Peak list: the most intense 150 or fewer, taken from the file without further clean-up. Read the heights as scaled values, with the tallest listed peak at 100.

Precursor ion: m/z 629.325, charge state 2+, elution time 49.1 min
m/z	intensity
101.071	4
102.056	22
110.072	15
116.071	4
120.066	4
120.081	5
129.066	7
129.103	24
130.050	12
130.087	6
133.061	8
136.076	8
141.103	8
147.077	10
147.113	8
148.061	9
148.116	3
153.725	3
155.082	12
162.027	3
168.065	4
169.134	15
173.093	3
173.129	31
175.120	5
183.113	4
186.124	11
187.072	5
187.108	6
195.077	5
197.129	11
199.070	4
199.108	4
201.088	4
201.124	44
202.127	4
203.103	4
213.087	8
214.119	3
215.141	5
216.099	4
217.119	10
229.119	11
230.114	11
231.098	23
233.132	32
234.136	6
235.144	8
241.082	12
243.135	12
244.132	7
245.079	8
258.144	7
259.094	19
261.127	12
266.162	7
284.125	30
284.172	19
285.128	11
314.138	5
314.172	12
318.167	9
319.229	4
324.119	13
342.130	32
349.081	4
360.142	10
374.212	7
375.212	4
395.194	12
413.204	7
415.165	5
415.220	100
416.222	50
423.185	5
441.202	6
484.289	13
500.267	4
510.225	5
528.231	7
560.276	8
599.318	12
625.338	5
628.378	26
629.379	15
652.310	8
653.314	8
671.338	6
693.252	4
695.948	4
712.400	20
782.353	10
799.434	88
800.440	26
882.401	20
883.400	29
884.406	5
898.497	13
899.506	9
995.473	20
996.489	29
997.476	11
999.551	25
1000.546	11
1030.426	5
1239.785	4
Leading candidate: EETVSLDSLHK
Match confidence: fairly confident
Alternatives: nothing close
Modifications: none; Chemical formula: C53H88N14O21; Calculated mass: 1256.6248 Da; Share of listed intensity explained: 43%; Cleavages seen: 8 of 10; Precursor neutral mass: 1256.635 Da
Ion assignments: internal VSLD (415.220), y7+ (799.434), internal VSLD M+1 (416.222), b3-H2O+ (342.130), y7+ M+1 (800.440), y9+ (999.551), y1-H2O+ (129.103), a2+ (231.098), a1+ (102.056), y6+ (712.400), y2+ (284.172), b2+ (259.094), Imm-H (110.072), y4+ (484.289), y8+ (898.497), b2-H2O+ (241.082), y5+ (599.318), y9+ M+1 (1000.546), b3+ (360.142), y8+ M+1 (899.506), y1+ (147.113), b5-H2O+ (528.231), y2-H2O+ (266.162), b4-H2O+ (441.202), y1-NH3+ (130.087)

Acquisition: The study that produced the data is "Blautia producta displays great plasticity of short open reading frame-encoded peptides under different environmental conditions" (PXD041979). The sample material stems from Blautia producta ATCC 27340 = DSM 2950. Conditions of this sample: strain: DSM 2950; genome: CP039126; material: cells; time: exponential phase; medium: YCFA; extract: low-molecular-weight fraction, basic depletion (ACN/TEAB). The enzyme used for digestion was trypsin. Fragmented using HCD.